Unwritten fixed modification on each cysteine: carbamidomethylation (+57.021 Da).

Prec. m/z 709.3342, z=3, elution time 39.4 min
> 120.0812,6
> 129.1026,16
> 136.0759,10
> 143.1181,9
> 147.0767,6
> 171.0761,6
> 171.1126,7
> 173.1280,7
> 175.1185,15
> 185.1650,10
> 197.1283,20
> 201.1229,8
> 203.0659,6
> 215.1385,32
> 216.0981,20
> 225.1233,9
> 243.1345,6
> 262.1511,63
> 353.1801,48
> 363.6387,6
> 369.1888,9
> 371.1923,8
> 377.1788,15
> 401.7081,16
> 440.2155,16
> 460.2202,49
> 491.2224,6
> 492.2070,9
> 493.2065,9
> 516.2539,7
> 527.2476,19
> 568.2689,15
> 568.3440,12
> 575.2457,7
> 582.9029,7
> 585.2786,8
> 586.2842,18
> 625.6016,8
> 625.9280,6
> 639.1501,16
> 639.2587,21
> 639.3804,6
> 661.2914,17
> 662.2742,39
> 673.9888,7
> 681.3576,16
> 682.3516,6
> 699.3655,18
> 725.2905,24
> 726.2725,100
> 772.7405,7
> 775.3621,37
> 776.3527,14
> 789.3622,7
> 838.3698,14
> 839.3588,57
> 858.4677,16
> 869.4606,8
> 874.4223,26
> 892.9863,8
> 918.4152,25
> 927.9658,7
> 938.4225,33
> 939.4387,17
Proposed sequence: ELQSQISDTSVVLSM[Oxidation]DN[Deamidated]SR
Probability correct: 99%
Modified residues: oxidation on M15 and deamidation on N17 | Theoretical neutral mass: 2124.9845 Da | Precursor error: -1.7 ppm | Intensity explained: 58% | Bonds covered: 11 of 18 | Precursor neutral mass: 2124.981 Da | Order taken from the database: E1-L2, S4-Q5, S7-V11, S14-M15
Peak assignments: 175.1185: y1; 262.1511: y2; 377.1788: y3; 492.2070: y4; 726.2725: y6; 363.6387: y6^2; 839.3588: y7; 938.4225: y8; 243.1345: b2; 371.1923: b3; 586.2842: b5; 699.3655: b6; 575.2457: y5-CH4SO; 662.2742: y6-CH4SO; 775.3621: y7-CH4SO; 874.4223: y8-CH4SO; 225.1233: b2-H2O; 353.1801: b3-H2O; 440.2155: b4-H2O; 568.2689: b5-H2O; 681.3576: b6-H2O; 682.3516: b6-NH3; 215.1385: a2; 173.1280: internal IS-CO; 201.1229: internal IS; 203.0659: internal SD; 216.0981: internal QS

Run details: This one is from Homo sapiens. Protein cleavage by trypsin. Instrument: Q Exactive; fragmentation: HCD.